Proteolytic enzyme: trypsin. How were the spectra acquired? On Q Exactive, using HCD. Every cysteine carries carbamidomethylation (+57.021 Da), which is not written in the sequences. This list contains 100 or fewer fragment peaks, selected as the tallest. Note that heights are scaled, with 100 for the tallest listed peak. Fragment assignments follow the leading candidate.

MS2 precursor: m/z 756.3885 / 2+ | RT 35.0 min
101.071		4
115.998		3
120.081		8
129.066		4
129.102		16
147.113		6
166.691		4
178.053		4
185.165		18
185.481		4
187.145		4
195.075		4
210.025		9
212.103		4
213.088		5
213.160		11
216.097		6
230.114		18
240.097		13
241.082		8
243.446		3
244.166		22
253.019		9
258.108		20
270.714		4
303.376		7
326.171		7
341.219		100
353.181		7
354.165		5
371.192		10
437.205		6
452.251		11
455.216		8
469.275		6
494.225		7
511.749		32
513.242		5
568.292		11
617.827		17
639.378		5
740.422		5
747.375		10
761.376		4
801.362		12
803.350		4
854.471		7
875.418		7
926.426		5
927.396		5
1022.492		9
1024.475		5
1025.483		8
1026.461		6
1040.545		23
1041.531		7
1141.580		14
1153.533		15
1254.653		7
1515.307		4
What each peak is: y1 +K 147.11 | y2 +P 244.17 | y3 +P 341.22 | y4 +Q 469.28 | y6 +AV 639.38 | y7 +T 740.42 | y8 +N 854.47 | y10 +GE 1040.55 | y11 +T 1141.58 | y12 +L 1254.65 | b2 +QE 258.11 | b3 +L 371.19 | y1-H2O 129.10 | y4-NH3 452.25 | b2-H2O 240.10 | b2-NH3 241.08 | b3-H2O 353.18 | b3-NH3 354.17 | b4-NH3 455.22 | b9-H2O 926.43 | b9-NH3 927.40 | b10-H2O 1025.48 | b10-NH3 1026.46 | b11-H2O 1153.53 | a1 101.07 | a2 230.11 | p-H2O(2+) 747.38 | NT internal 216.10
Matches:
1) QELTGENTAVQPPK (99%)
PTMs: none; Molecular formula: C64H106N18O24; Precursor mass error: -0.2 ppm; Matched intensity: 60%; Bond coverage: 10 of 13; Precursor neutral mass: 1510.762 Da; Residues the ladder does not order: Q1-E2, G5-E6, A9-V10